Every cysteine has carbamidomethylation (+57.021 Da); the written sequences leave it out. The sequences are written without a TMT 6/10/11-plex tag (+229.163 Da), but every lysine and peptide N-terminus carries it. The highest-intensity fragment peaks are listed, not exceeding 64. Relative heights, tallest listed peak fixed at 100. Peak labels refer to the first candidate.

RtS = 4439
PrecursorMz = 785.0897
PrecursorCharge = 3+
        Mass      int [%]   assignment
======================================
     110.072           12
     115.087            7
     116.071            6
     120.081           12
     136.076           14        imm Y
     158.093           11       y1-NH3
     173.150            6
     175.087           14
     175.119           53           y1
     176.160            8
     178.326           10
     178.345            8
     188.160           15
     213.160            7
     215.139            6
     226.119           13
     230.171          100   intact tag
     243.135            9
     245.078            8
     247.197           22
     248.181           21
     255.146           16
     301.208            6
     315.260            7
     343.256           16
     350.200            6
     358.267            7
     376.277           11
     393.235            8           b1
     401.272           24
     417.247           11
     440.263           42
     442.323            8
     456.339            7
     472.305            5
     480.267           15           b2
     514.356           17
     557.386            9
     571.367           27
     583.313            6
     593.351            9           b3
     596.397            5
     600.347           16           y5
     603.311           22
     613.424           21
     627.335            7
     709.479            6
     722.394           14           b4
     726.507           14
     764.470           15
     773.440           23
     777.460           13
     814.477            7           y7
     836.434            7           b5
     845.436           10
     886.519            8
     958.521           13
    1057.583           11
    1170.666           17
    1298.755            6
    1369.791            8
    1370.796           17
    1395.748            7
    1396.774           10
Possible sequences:
* YSIENTDSSSLLTIPQVTR - 0.90
Modified residues: only the fixed ones | Monoisotopic mass: 2352.2376 Da | Error: +4.1 ppm | Explained intensity: 28% | Backbone bonds with an ion: 8 of 18 | Taxon: Homo sapiens | Precursor neutral mass: 2352.247 Da | Stretches of unproven order: T6-L12, T13-I14, P15-T18

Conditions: The sample analysed here came from Homo sapiens. Sample conditions: material: lower extremity artery. Digestion was done with trypsin. The measurements used TripleTOF 5600 as the mass spectrometer and HCD for fragmentation.